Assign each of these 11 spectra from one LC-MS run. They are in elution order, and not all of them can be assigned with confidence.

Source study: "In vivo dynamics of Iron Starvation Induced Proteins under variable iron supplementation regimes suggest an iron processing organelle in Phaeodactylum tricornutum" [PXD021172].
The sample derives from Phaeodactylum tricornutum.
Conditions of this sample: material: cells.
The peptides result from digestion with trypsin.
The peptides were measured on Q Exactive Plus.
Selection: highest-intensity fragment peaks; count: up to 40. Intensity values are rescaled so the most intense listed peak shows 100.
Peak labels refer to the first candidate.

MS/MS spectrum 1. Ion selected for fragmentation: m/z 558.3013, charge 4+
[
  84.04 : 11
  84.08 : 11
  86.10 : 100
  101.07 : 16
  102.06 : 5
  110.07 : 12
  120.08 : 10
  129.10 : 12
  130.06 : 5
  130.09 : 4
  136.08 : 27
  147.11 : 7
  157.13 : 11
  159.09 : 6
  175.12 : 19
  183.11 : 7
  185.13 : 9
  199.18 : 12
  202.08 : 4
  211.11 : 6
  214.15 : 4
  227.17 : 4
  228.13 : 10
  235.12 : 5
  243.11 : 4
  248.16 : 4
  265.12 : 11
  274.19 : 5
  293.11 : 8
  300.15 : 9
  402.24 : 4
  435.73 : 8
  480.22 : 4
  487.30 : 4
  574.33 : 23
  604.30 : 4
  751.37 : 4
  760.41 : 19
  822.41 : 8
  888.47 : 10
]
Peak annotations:
147.11 → y1 +K
248.16 → y2 +T
227.17 → b2 +IL
129.10 → y1-H2O
130.09 → y1-NH3
751.37 → y7-NH3
199.18 → a2
300.15 → int(ALD)
84.04 → immonium Q-NH3
84.08 → immonium K-NH3
86.10 → immonium L/I
101.07 → immonium Q
110.07 → immonium H
136.08 → immonium Y
Sequence: ILALDLPHGGHLSHGYQTATK picked at isotope +1
P(correct): 50%
Close rivals: none

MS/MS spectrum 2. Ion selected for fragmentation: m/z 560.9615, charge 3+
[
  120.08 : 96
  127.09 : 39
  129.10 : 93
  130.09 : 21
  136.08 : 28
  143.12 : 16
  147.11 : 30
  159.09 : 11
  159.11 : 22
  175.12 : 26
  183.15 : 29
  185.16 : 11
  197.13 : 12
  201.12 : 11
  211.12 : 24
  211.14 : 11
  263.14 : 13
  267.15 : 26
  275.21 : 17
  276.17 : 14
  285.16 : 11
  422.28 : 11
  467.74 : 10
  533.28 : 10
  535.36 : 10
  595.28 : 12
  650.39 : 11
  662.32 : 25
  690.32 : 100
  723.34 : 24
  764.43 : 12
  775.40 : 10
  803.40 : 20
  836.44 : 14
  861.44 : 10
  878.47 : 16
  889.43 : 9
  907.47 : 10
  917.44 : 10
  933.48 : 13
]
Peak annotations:
147.11 → y1 +K
275.21 → y2 +K
422.28 → y3 +F
535.36 → y4 +L
650.39 → y5 +D
764.43 → y6 +N
878.47 → y7 +N
285.16 → b2 +[+57.0215]-AR
690.32 → b5 +FEE
803.40 → b6 +L
917.44 → b7 +N
129.10 → y1-H2O
130.09 → y1-NH3
861.44 → y7-NH3
662.32 → a5
775.40 → a6
276.17 → int(FK)
120.08 → immonium F
Sequence: [+57.0215]-ARFEELNNDLFKK
P(correct): 35%
Close rivals: ARFE[+57.0215]ELNNDLFKK, 15%; ARFEE[+57.0215]LNNDLFKK, 15%

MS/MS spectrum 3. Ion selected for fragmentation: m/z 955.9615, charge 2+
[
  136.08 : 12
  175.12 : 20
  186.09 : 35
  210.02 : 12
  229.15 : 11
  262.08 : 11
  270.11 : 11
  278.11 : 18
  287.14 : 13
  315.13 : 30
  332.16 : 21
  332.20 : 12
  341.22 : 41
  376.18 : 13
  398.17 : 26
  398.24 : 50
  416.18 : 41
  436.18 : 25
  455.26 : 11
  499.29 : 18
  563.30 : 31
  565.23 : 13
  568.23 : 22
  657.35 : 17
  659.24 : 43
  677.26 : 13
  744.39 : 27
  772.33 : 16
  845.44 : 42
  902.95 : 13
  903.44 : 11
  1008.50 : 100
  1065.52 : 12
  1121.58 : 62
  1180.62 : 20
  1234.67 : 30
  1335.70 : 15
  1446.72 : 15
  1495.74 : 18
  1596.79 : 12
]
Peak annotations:
341.22 → y3 +PPK
398.24 → y4 +G
499.29 → y5 +T
657.35 → y7 +GT
744.39 → y8 +S
845.44 → y9 +T
1008.50 → y10 +Y
1121.58 → y11 +I
1234.67 → y12 +L
1335.70 → y13 +T
1495.74 → y14 +C[+57.0215]
1596.79 → y15 +T
186.09 → b2 +[+57.0215]-AG
315.13 → b3 +E
416.18 → b4 +T
677.26 → b6 +C[+57.0215]T
398.17 → b4-H2O
659.24 → b6-H2O
772.33 → b7-H2O
287.14 → a3
262.08 → int(TC[+57.0215])
136.08 → immonium Y
Sequence: [+57.0215]-AGETC[+57.0215]TLIYTSGTTGPPK
P(correct): 70%
Close rivals: none

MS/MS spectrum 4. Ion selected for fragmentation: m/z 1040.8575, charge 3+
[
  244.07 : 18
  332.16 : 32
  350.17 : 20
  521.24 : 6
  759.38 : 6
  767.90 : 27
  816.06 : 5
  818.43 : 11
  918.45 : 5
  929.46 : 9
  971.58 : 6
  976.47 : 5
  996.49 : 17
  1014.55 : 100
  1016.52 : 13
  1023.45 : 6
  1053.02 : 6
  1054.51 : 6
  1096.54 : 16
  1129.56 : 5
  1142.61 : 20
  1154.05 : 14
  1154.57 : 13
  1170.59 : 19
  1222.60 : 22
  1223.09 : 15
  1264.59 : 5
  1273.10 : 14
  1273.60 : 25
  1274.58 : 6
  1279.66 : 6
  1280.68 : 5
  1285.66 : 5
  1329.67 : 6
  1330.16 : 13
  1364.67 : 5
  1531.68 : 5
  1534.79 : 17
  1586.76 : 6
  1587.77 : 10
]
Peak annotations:
818.43 → y7
1014.55 → y9 +PV
1142.61 → y10 +Q
1279.66 → y11 +H
1534.79 → y14 +GPT
767.90 → y14++
918.45 → y17++ +GED
996.49 → y19++ +GV
1053.02 → y20++ +I
1096.54 → y21++ +S
1154.05 → y22++ +D
1222.60 → y23++ +H
1273.10 → y24++ +T
1329.67 → y25++ +L
350.17 → b3 +VSY
929.46 → b8
1129.56 → b10 +SI
1285.66 → b12 +GV
1586.76 → b15 +GED
759.38 → y14-NH3++
1264.59 → y24-NH3++
332.16 → b3-H2O
1273.60 → y24++ isotope
1330.16 → y25++ isotope
Sequence: VSYILTHDSIGVGEDGPTHQPVE[+57.0215]TVSGLR
P(correct): 65%
Close rivals: none

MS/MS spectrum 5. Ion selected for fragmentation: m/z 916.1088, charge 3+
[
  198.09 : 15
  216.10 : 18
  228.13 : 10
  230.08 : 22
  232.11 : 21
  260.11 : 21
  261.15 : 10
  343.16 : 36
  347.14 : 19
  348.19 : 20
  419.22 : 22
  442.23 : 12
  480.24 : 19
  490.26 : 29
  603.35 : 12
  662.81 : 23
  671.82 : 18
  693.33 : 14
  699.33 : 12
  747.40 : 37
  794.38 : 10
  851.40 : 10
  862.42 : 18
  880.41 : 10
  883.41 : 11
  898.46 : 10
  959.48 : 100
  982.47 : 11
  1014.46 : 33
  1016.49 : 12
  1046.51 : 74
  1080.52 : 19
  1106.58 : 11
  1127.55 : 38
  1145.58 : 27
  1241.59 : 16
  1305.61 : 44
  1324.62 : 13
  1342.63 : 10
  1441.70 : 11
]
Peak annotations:
261.15 → y3 +GGK
348.19 → y4 +S
419.22 → y5 +A
490.26 → y6 +A
603.35 → y7 +L
747.40 → y9 +GS
862.42 → y10 +D
959.48 → y11 +P
480.24 → y11++
1046.51 → y12 +S
1145.58 → y13 +V
1305.61 → y14 +C[+57.0215]
230.08 → b2 +ND
343.16 → b3 +L
442.23 → b4 +V
693.33 → b6 +GH[+57.0215]
794.38 → b7 +T
851.40 → b8 +G
1014.46 → b9 +Y
1127.55 → b10 +L
1241.59 → b11 +N
1342.63 → b12 +T
671.82 → b12++
1441.70 → b13 +V
1324.62 → b12-H2O
662.81 → b12-H2O++
198.09 → int(NT-H2O)
216.10 → int(NT)
228.13 → int(LN)
232.11 → int(VC[+57.0215]-CO)
260.11 → int(VC[+57.0215])
347.14 → int(C[+57.0215]VS)
Sequence: NDLVGH[+57.0215]TGYLNTVC[+57.0215]VSPDGSLAASGGK
P(correct): 70%
Close rivals: none

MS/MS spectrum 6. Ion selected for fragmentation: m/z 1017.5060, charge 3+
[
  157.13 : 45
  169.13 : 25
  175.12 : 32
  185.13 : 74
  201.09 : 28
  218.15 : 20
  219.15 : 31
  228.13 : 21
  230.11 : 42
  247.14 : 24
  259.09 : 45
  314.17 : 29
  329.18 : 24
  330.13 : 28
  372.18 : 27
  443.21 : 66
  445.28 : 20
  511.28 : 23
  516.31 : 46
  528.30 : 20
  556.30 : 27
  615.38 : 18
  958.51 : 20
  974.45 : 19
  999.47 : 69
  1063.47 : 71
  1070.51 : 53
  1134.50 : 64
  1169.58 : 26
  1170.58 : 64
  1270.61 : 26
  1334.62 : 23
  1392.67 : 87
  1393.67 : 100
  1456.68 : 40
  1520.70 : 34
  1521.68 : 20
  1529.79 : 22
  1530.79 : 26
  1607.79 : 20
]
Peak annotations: -
Sequence: none found

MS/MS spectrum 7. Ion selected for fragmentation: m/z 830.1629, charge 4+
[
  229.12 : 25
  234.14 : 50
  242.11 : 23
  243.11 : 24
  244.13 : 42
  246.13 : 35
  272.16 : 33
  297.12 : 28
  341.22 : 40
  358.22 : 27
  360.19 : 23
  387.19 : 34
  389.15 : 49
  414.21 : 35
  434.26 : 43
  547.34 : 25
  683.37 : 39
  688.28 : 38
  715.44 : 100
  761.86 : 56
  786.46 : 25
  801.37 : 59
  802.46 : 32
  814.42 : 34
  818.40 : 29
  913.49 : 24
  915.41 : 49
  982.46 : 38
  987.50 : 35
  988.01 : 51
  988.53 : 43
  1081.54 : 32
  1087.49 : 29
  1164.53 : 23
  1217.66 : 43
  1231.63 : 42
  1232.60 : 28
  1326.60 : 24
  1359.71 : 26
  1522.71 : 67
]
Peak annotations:
234.14 → y2 +SK
434.26 → y4 +TV
547.34 → y5 +L
715.44 → y7 +PA
358.22 → y7++
802.46 → y8 +S
988.53 → y9 +W
1231.63 → y11 +DQ
1359.71 → y12 +K
987.50 → y17++
414.21 → b3 +IYH
688.28 → b5 +C[+57.0215]N
801.37 → b6 +I
915.41 → b7 +N
1326.60 → b12-H2O
229.12 → int(LD)
244.13 → int(KD)
389.15 → int(C[+57.0215]LD)
988.01 → y17++ isotope
Sequence: IYHC[+57.0215]NINSN[+0.9840]GGIC[+57.0215]LDILKDQWSPALTVSK
P(correct): 85%
Close rivals: none
Modifications: carbamidomethylation on C4, deamidation on N9 and carbamidomethylation on C13 | Calculated monoisotopic mass: 3316.6220 Da | Explained intensity: 53%

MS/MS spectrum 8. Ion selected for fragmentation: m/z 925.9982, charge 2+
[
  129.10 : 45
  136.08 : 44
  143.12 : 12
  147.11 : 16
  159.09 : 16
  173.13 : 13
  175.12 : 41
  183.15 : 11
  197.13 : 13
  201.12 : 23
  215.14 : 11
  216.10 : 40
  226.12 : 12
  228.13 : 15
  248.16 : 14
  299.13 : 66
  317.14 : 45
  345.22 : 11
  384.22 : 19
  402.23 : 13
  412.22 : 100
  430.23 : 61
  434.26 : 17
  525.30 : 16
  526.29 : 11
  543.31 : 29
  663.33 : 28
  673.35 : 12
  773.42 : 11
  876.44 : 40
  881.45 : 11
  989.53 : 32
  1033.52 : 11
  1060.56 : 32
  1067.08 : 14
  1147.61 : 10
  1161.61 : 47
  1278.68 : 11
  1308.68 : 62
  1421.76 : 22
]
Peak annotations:
147.11 → y1 +K
248.16 → y2 +T
434.26 → y4 +SV
663.33 → y6 +ND
876.44 → y8 +NV
989.53 → y9 +I
1060.56 → y10 +A
1161.61 → y11 +T
1308.68 → y12 +F
1421.76 → y13 +L
216.10 → b2 +[+57.0215]-TG
317.14 → b3 +T
430.23 → b4 +L
543.31 → b5 +L
129.10 → y1-H2O
299.13 → b3-H2O
412.22 → b4-H2O
525.30 → b5-H2O
773.42 → b7-H2O
402.23 → a4
173.13 → int(VT-CO)
197.13 → int(TL-H2O)
201.12 → int(VT)
215.14 → int(TL)
228.13 → int(IN)
Sequence: [+57.0215]-TGTLLFTAINVNDSVTK
P(correct): 45%
Close rivals: none

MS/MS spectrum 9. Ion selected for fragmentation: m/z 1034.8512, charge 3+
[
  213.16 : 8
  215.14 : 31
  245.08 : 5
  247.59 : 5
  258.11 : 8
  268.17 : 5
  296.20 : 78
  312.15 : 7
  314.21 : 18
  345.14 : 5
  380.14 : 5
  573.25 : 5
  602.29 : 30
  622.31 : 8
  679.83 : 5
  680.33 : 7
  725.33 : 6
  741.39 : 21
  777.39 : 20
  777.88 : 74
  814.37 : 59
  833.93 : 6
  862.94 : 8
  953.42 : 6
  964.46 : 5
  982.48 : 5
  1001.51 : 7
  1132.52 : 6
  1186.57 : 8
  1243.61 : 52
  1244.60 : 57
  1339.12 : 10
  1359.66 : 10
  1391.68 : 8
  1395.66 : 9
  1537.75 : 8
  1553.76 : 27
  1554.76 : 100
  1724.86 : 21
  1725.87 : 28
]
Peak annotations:
602.29 → y4
814.37 → y6 +PD
1186.57 → y9 +PFK
1243.61 → y10 +G
622.31 → y10++
679.83 → y11++ +N[+0.9840]
1554.76 → y13 +PV
777.88 → y13++
1724.86 → y15 +GI
862.94 → y15++
215.14 → b2 +LT
314.21 → b3 +V
1537.75 → y13-NH3
296.20 → b3-H2O
213.16 → int(VL)
245.08 → int(DE)
258.11 → int(EQ)
268.17 → int(GIP)
312.15 → int(PVN[+0.9840])
345.14 → int(EQS)
380.14 → int(SEY)
680.33 → y11++ isotope
1725.87 → y15 isotope
Sequence: LTVLSDEQSEYIGIPVN[+0.9840]GPFKPDTYRY
P(correct): 90%
Close rivals: none
Modifications: deamidation on N17 | Calculated monoisotopic mass: 3101.5233 Da | Explained intensity: 73%

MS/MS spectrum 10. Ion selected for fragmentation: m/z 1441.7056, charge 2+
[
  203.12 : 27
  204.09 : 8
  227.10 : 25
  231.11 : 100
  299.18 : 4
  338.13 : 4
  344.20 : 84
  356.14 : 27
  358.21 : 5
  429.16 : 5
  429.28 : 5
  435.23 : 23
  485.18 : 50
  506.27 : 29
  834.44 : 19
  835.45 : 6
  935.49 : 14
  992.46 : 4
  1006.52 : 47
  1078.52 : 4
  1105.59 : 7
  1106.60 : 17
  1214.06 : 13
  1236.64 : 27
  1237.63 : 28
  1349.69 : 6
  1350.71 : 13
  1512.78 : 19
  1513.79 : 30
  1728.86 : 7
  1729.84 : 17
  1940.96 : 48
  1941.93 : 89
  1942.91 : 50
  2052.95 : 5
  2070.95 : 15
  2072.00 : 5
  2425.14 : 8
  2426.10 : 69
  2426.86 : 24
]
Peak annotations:
435.23 → y3 +PYR
506.27 → y4 +A
834.44 → y8
935.49 → y9 +T
1006.52 → y10 +A
1105.59 → y11 +V
1236.64 → y12 +M
1349.69 → y13 +I
1512.78 → y14 +Y
1728.86 → y16 +TD
1940.96 → y18 +PD
2425.14 → y22
231.11 → b2 +VM
344.20 → b3 +L
2052.95 → y19-NH3
203.12 → a2
227.10 → int(PE)
338.13 → int(PEE-H2O)
356.14 → int(PEE)
358.21 → int(MLL)
429.16 → int(PDTD)
485.18 → int(PEEE)
1106.60 → y11 isotope
1237.63 → y12 isotope
1513.79 → y14 isotope
Sequence: VMLLPEEEPDTDYIMVATGTGIAPYR picked at isotope +1
P(correct): 99%
Close rivals: none
Modifications: none | Calculated monoisotopic mass: 2880.3925 Da | Explained intensity: 67%

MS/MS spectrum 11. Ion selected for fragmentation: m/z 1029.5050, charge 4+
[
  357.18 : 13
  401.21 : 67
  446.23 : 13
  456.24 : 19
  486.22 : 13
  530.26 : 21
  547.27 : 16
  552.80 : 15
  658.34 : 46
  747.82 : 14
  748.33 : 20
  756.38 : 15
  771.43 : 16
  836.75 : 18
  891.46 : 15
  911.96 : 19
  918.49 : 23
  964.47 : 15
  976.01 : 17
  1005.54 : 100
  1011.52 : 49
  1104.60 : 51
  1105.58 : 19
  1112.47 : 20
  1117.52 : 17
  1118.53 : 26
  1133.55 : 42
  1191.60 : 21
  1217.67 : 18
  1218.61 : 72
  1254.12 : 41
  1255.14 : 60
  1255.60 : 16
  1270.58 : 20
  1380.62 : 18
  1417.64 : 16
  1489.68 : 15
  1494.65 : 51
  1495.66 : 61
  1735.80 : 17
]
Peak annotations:
401.21 → y3 +PER
530.26 → y4 +E
658.34 → y5 +K
771.43 → y6 +L
918.49 → y7 +F
1005.54 → y8 +S
1104.60 → y9 +V
552.80 → y9++
1217.67 → y10 +I
911.96 → y15++
976.01 → y16++ +K
1011.52 → y17++ +A
1133.55 → y19++ +DE
1218.61 → y21++ +GI
1254.12 → y22++ +A
547.27 → b4
1117.52 → b10
1494.65 → b13 +FDD
747.82 → b13++
1735.80 → b16 +IAG
357.18 → int(DIAG)
1118.53 → b10 isotope
1495.66 → b13 isotope
Sequence: FDQRPDTGISFDDIAGIDEAKAEFEEIVSFLKEPER picked at isotope +1
P(correct): 99%
Close rivals: none
Modifications: none | Calculated monoisotopic mass: 4112.9855 Da | Explained intensity: 71%